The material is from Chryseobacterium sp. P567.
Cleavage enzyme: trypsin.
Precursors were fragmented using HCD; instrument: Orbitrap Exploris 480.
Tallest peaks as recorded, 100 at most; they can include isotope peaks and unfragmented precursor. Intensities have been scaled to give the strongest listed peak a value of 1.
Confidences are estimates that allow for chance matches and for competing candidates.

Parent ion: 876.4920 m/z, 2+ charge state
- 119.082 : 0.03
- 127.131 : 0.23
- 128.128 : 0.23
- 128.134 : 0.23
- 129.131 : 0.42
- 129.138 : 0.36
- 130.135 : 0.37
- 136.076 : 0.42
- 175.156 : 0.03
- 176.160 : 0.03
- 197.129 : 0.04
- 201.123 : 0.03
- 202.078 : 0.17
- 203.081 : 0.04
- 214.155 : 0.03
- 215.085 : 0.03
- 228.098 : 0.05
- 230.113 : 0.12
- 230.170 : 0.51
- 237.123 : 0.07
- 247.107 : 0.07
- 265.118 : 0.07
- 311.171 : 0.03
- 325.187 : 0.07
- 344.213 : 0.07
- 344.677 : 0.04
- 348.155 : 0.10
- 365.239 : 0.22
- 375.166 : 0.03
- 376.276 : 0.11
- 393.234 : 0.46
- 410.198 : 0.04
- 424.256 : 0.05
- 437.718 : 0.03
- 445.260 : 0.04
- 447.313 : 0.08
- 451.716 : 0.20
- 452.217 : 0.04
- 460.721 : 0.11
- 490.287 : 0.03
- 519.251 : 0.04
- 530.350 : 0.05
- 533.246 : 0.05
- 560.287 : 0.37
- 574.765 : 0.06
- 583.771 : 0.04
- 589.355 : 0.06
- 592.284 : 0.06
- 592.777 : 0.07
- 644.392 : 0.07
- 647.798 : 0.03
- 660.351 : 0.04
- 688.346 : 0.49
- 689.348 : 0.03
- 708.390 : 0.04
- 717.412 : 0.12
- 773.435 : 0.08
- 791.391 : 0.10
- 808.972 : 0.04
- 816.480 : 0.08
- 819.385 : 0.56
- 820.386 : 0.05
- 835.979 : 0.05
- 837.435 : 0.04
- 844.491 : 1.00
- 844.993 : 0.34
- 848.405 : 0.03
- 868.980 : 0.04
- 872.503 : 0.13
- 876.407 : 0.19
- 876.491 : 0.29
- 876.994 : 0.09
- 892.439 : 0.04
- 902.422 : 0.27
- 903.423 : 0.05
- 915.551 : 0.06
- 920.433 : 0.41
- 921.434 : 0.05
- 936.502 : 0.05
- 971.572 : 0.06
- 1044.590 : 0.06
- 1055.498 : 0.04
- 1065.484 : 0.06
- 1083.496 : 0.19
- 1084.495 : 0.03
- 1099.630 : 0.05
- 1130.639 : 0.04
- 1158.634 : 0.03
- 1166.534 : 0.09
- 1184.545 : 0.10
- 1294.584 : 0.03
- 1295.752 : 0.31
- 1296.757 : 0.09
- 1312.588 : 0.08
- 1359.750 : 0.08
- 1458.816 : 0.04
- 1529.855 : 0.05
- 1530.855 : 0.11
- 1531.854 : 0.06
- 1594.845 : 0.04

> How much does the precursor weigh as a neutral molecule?
1750.969 Da, where the mass equals 2 times (m/z − 1.00728).

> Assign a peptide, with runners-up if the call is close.
(tmt)-YPVQVVENM(ox)AK(tmt)
Posterior probability: 0.99

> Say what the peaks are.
[(127.131, "tag reporter"), (128.128, "tag reporter"), (128.134, "tag reporter"), (129.131, "tag reporter"), (129.138, "tag reporter"), (130.135, "tag reporter"), (136.076, "immonium Y"), (230.170, "whole tag"), (325.187, "int(PVQ)"), (365.239, "a1"), (376.276, "y1"), (393.234, "b1"), (424.256, "int(PVQV)"), (447.313, "y2"), (490.287, "b2"), (530.350, "y3-CH4SO"), (589.355, "b3"), (644.392, "y4-CH4SO"), (708.390, "y4"), (717.412, "b4"), (773.435, "y5-CH4SO"), (816.480, "b5"), (837.435, "y5"), (844.491, "prec-CH4SO(2+)"), (844.993, "prec-CH4SO(2+) iso1"), (872.503, "y6-CH4SO"), (876.491, "prec(2+)"), (876.994, "prec(2+) iso1"), (915.551, "b6"), (936.502, "y6"), (971.572, "y7-CH4SO"), (1044.590, "b7"), (1099.630, "y8-CH4SO"), (1130.639, "a8"), (1158.634, "b8"), (1295.752, "y10-CH4SO"), (1296.757, "y10-CH4SO iso1"), (1359.750, "y10")]

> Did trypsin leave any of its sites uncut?
No.